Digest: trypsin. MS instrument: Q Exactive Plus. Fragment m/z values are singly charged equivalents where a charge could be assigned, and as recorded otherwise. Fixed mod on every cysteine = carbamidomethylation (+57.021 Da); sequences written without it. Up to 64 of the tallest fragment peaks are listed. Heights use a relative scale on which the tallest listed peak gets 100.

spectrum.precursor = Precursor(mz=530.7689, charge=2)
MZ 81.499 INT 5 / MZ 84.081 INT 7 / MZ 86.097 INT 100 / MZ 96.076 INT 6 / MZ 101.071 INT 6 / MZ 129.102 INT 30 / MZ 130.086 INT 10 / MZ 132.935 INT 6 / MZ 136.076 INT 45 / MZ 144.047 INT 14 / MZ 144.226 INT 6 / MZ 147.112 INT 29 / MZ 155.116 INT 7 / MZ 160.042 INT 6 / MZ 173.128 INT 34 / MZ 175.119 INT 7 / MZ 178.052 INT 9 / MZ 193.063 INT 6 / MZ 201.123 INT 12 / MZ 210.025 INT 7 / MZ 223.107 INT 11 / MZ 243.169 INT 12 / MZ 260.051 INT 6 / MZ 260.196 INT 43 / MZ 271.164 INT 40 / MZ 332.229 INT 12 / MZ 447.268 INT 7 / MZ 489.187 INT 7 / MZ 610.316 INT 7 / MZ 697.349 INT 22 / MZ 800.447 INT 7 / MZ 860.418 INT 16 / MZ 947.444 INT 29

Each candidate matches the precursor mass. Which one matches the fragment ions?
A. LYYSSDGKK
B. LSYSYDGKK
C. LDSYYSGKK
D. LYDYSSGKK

Result: B, LSYSYDGKK.

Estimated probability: 99%
Peaks accounted for: 147.112 (y1) | 332.229 (y3) | 610.316 (y5) | 697.349 (y6) | 860.418 (y7) | 947.444 (y8) | 201.123 (b2) | 129.102 (y1-18) | 130.086 (y1-17) | 173.128 (a2) | 84.081 (immonium K-17) | 86.097 (immonium L/I) | 136.076 (immonium Y)